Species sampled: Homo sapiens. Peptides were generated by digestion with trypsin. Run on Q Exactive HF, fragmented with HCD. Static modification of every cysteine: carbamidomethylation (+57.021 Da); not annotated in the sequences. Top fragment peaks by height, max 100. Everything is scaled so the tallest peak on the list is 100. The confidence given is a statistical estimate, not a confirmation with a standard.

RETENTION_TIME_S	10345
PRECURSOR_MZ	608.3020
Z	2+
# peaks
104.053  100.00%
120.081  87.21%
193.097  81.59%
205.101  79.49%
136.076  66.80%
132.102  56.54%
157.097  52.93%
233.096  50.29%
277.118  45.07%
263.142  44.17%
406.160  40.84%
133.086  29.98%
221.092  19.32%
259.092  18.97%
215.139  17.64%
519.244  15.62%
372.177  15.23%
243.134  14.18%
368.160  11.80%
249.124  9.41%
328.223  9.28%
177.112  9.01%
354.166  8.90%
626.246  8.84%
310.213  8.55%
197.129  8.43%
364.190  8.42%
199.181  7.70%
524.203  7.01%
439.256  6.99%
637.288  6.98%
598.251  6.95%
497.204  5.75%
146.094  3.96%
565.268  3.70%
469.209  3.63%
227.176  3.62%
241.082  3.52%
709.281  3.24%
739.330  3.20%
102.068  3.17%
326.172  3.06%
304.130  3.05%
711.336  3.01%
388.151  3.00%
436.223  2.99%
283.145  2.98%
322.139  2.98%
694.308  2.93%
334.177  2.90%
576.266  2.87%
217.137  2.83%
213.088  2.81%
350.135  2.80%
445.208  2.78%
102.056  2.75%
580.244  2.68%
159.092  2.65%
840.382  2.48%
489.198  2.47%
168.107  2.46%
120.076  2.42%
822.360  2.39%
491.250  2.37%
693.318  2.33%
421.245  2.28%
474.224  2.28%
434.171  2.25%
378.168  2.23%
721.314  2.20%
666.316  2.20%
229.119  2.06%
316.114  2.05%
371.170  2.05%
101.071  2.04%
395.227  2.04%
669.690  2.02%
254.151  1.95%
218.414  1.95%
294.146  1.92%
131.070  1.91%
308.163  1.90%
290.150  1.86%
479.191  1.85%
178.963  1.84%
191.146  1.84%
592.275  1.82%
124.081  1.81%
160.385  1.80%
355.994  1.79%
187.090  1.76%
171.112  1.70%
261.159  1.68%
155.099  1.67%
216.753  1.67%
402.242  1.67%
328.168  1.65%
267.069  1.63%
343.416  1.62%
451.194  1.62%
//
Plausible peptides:
- GYFEELITML (0.99)
Precursor error: +0.1 ppm | Matched intensity: 78% | Protein match: Clathrin heavy chain 1 (CLTC, Q00610) | Residues: 1294-1303 | Taxon: Homo sapiens | Termini: one end was not made by the enzyme | Residues the ladder does not order: G1-Y2
Peak annotations: 132.10 = y1, 263.14 = y2, 364.19 = y3, 221.09 = b2, 368.16 = b3, 497.20 = b4, 626.25 = b5, 739.33 = b6, 479.19 = b4-H2O, 721.31 = b6-H2O, 193.10 = a2, 469.21 = a4, 598.25 = a5, 711.34 = a6, 197.13 = int(IT-H2O), 199.18 = int(LI-CO), 205.10 = int(TM-CO), 215.14 = int(IT), 227.18 = int(LI), 233.10 = int(TM), 241.08 = int(EE-H2O), 243.13 = int(EL), 249.12 = int(FE-CO), 259.09 = int(EE), 277.12 = int(FE), 310.21 = int(LIT-H2O), 328.22 = int(LIT), 354.17 = int(EEL-H2O), 372.18 = int(EEL), 388.15 = int(FEE-H2O), 406.16 = int(FEE), 519.24 = int(FEEL), 102.06 = imm. E, 104.05 = imm. M, 120.08 = imm. F, 136.08 = imm. Y